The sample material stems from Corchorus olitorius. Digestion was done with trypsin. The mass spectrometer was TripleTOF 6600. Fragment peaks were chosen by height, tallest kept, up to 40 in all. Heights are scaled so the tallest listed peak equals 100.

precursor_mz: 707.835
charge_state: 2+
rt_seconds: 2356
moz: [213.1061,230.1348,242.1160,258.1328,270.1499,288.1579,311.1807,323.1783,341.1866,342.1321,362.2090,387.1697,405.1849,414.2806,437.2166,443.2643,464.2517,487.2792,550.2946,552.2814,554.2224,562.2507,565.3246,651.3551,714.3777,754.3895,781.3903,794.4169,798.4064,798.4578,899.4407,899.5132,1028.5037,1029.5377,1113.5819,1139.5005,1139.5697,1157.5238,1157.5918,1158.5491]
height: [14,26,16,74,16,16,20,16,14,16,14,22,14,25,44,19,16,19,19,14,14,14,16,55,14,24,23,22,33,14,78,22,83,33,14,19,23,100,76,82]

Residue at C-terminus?
Arginine, R.

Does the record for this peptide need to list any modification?
Nope.

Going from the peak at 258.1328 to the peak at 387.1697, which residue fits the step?
gap=129.0369; residue=glutamate (E); residue mass=129.0426

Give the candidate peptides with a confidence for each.
AWEETFTLFDR
Reliability: confident
Competing matches: -

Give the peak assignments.
- 230.13: a2
- 258.13: b2
- 362.21: internal FTL
- 387.17: b3
- 437.22: y3
- 550.29: y4
- 651.36: y5
- 781.39: y6-NH3
- 798.41: y6
- 899.44: y7
- 1028.50: y8
- 1139.57: y9-H2O
- 1157.52: y9

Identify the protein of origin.
Bulb-type lectin domain-containing protein (COLO4_17557, A0A1R3JCB5), residues 304 to 314.

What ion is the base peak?
The annotation at m/z 1157.5238 is y9, which stands for the last 9 residues (EETFTLFDR), charge 1+.